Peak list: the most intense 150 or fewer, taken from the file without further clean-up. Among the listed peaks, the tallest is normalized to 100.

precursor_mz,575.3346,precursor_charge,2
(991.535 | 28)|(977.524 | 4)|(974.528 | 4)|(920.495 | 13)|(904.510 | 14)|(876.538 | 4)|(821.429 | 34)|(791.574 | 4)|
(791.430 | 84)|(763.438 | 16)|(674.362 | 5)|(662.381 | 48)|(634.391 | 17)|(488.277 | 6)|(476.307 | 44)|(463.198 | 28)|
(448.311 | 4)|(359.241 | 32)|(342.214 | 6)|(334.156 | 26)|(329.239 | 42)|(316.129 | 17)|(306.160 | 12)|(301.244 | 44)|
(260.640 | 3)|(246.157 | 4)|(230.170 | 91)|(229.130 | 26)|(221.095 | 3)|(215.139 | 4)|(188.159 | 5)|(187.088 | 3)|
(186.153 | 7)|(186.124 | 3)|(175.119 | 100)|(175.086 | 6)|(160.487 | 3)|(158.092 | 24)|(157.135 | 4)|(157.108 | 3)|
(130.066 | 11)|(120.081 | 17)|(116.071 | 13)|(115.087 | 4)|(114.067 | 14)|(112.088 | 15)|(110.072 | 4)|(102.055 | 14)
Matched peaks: 175.119 = y1; 246.157 = y2; 359.241 = y3; 488.277 = y4; 674.362 = y5; 821.429 = y6; 329.239 = b1; 476.307 = b2; 662.381 = b3; 791.430 = b4; 904.510 = b5; 157.108 = y1-H2O; 158.092 = y1-NH3; 229.130 = y2-NH3; 342.214 = y3-NH3; 301.244 = a1; 448.311 = a2; 634.391 = a3; 763.438 = a4; 306.160 = int FW-CO; 316.129 = int WE; 334.156 = int FW; 463.198 = int FWE; 102.055 = immonium E; 112.088 = immonium R-NH3; 120.081 = immonium F; 230.170 = tag ion
Best candidate: (tmt)-VFWEIAR
Confidence in the match: 99%
Mods: a TMT 6/10/11-plex tag on the N-terminus
Formula: C53[13C]4H85N12[15N]O12
Calculated mass: 1148.6545 Da
Precursor error: +0.1 ppm
Backbone bonds with an ion: 6 of 6
Taxon: Homo sapiens
Specificity: one end was not made by the enzyme
Order taken from the database: none

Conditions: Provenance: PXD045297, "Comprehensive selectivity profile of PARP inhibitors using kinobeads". Sample: Homo sapiens. The sample: material: lysate mix of HEK293, K-562, HepG2 cells and placenta; method: kinobeads pull-down, TMT labelled. The proteins had been digested by trypsin.